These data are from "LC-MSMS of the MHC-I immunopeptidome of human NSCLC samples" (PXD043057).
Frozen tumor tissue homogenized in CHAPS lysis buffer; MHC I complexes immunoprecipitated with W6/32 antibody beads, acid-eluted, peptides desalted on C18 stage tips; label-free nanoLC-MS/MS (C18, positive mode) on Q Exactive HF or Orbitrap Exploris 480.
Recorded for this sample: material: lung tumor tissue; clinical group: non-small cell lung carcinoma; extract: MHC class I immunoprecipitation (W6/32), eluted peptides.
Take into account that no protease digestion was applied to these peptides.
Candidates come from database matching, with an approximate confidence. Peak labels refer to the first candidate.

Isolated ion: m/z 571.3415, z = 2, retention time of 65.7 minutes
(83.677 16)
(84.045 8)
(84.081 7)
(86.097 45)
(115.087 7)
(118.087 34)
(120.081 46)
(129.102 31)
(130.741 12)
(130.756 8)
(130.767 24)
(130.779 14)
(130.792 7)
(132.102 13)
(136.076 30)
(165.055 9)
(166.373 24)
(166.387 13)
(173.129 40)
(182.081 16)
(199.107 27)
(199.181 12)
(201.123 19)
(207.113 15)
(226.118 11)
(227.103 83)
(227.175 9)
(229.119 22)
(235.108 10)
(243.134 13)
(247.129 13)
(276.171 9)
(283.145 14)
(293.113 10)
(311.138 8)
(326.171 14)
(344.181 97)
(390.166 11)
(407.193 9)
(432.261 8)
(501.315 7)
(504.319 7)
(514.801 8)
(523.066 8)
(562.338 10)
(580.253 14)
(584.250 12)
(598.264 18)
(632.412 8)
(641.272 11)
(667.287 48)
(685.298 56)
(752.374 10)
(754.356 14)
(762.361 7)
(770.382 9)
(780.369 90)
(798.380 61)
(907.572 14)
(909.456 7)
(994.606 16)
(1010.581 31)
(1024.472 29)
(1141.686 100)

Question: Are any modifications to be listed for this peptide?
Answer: No, none to report.

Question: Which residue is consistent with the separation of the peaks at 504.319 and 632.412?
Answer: Peak-to-peak difference 128.093; matches lysine (K), residue mass 128.095.

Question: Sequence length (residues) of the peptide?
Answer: 9 residues long.

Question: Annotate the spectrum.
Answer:
132.102	y1
504.319	y4
632.412	y5
907.572	y7
994.606	y8
235.108	b2
1010.581	b8
247.129	b4-NH3²⁺
207.113	a2
562.338	precursor-H2O²⁺
84.081	imm. K-NH3
86.097	imm. L/I
120.081	imm. F

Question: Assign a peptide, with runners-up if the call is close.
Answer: FSFKKPFKL
Probability: 99%

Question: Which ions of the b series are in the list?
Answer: b2 and b8.

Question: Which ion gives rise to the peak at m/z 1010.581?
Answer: m/z: 1010.581 | Ion: b8 | Description: the first 8 residues (FSFKKPFK), charge 1+

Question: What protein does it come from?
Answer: MARCKS-related protein (MARCKSL1, P49006), residues 92 to 100.